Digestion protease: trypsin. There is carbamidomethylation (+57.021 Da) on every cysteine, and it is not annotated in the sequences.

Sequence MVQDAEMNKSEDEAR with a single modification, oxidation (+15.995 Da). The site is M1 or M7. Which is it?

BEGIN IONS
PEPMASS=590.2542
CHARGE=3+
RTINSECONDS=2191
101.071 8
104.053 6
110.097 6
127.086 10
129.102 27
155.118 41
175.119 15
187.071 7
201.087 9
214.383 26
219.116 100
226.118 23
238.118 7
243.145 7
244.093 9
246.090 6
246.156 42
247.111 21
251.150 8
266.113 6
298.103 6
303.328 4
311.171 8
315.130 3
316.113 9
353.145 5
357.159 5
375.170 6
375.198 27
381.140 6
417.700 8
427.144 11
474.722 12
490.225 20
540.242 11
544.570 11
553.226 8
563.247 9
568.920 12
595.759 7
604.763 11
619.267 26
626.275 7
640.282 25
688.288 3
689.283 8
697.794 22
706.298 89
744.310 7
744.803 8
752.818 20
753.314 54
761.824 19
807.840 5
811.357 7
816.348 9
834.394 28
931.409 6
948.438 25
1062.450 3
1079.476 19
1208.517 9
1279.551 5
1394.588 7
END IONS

Position of the modification: M1. Written out: M[Oxidation]VQDAEMNKSEDEAR. Ion(s) b2 at 247.111, y11(2+) at 640.282 and y9 at 1079.476: match for M1, no match for M7.

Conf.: almost certain
Peaks accounted for:
a2	219.116
y6	706.298
y13-NH3(2+)	753.314
y2	246.156
y7	834.394
y3	375.198
y5	619.267
y8	948.438
y11(2+)	640.282
b2	247.111
y4	490.225
y13-H2O(2+)	752.818
y9	1079.476
y13(2+)	761.824
y1	175.119
y8(2+)	474.722
precursor-CH4SO(3+)	568.920
y9(2+)	540.242
y10(2+)	604.763
int QD	244.093
y10	1208.517
int DAE	316.113
int AE	201.087
b3-CH4SO	311.171
y7(2+)	417.700
immonium Q	101.071
y14(2+)	811.357
y10-H2O(2+)	595.759
b6-CH4SO	626.275
y12	1394.588
int NK	243.145
int DA	187.071
immonium M	104.053
y8-NH3	931.409
int DAE-H2O	298.103
b3	375.170
int MN	246.090
b3-H2O	357.159
y6-H2O	688.288
y9-NH3	1062.450
int QDA	315.130